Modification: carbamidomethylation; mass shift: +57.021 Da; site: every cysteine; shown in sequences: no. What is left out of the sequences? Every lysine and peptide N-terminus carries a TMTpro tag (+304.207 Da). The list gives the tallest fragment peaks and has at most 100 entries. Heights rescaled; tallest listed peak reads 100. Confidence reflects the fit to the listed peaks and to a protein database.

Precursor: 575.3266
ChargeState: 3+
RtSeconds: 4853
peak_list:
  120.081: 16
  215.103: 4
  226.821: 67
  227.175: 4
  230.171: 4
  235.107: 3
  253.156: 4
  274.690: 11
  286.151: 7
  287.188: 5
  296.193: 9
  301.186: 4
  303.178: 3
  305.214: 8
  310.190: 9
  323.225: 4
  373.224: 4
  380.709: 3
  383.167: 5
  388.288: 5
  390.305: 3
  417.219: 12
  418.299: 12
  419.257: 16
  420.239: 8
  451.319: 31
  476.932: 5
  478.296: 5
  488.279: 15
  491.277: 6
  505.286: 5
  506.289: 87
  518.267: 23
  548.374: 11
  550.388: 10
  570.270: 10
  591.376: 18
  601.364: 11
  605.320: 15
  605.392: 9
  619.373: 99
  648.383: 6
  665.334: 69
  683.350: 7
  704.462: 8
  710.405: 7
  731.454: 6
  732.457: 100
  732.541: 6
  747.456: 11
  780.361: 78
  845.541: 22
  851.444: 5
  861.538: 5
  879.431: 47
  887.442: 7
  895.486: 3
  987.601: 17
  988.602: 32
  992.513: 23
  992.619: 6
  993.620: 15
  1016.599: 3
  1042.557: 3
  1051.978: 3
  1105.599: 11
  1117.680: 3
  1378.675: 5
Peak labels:
- 120.081: imm. F
- 215.103: internal VD
- 227.175: internal IL
- 286.151: y2-NH3
- 303.178: y2
- 305.214: cleaved tag
- 417.219: y3
- 419.257: b1
- 478.296: a2
- 488.279: b2-H2O
- 506.289: b2
- 518.267: y4
- 591.376: a3
- 601.364: b3-H2O
- 619.373: b3
- 665.334: y5
- 704.462: a4
- 732.457: b4
- 780.361: y6
- 845.541: b5
- 879.431: y7
- 992.513: y8
- 1105.599: y9
Putative peptide: NSILLVDFTNQR
Assignment confidence: 0.99
Mods: only the fixed ones; Molecular formula: C70[13C]7H127N19[15N]2O23; Theoretical neutral mass: 1722.9589 Da; Cleavages seen: 10 of 11; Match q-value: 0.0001; Source protein: Acriflavin resistance protein (acrF, Q6MPG6); Protein positions: 934-945; Taxon: Bdellovibrio bacteriovorus; Measured neutral mass: 1722.958 Da; Residues the ladder does not order: Q11-R12

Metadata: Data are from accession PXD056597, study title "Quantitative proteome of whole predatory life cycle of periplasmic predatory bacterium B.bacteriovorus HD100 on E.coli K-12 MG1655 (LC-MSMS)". In terms of species, the sample is from Bdellovibrio bacteriovorus HD100. Experimental condition: strain: HD100 and K-12 MG1655; material: cell pellet; genotype: wild type; medium: Ca/HEPES buffer. Digestion of the proteins employed trypsin. Recorded on Orbitrap Fusion Lumos.